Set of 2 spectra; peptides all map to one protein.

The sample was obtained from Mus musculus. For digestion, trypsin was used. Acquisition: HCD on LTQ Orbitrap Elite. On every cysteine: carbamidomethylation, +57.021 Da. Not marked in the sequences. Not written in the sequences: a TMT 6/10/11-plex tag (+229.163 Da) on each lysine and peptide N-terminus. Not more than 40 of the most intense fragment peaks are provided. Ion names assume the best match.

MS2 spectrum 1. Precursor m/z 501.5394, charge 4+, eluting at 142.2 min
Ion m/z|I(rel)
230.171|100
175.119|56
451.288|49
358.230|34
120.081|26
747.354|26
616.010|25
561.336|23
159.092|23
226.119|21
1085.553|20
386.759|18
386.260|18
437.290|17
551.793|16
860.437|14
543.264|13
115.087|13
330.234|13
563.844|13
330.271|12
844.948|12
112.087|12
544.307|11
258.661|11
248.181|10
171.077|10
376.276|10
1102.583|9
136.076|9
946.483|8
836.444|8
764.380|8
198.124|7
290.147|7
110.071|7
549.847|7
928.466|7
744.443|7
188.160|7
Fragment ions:
| m/z | ion |
|---|---|
| 112.087 | immonium R-NH3 |
| 120.081 | immonium F |
| 159.092 | immonium W |
| 175.119 | y1 |
| 198.124 | int(PQ-CO) |
| 226.119 | int(PQ) |
| 230.171 | tag ion |
| 290.147 | y2 |
| 330.234 | a1 |
| 358.230 | b1 |
| 451.288 | b3^2 |
| 543.264 | y4-NH3 |
| 544.307 | b2 |
| 551.793 | y9^2 |
| 563.844 | b5^2 |
| 747.354 | y6-NH3 |
| 764.380 | y6 |
| 860.437 | y7-NH3 |
| 1085.553 | y9-NH3 |
| 1102.583 | y9 |
Peptide candidates: {"QWKPQLGFNRDR": "firm"}

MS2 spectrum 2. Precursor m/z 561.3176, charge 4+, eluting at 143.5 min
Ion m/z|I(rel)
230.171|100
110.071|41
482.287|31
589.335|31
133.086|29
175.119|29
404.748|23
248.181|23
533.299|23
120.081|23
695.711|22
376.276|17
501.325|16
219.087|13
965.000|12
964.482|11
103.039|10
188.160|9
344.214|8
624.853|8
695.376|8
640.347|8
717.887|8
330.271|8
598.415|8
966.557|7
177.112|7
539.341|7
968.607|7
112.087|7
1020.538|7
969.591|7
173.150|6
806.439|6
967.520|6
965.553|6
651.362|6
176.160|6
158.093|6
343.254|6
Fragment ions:
| m/z | ion |
|---|---|
| 112.087 | immonium R-NH3 |
| 120.081 | immonium F |
| 158.093 | y1-NH3 |
| 175.119 | y1 |
| 230.171 | tag ion |
| 344.214 | b1 |
| 404.748 | y4^2 |
| 482.287 | b4^2 |
| 533.299 | y7^2 |
| 589.335 | b6^2 |
| 624.853 | b7^2 |
| 640.347 | y9^2 |
| 651.362 | b8-H2O^2 |
| 717.887 | b9^2 |
Peptide candidates: {"NKFDVDAADEKFR": "firm"}

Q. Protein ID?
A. 5'-3' exoribonuclease 2 (Xrn2, Q9DBR1).

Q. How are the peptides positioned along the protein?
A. NKFDVDAADEKFR (523-535), QWKPQLGFNRDR (794-805).

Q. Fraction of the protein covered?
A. Of the 951 residues in the protein, the peptides cover 25, or 3%.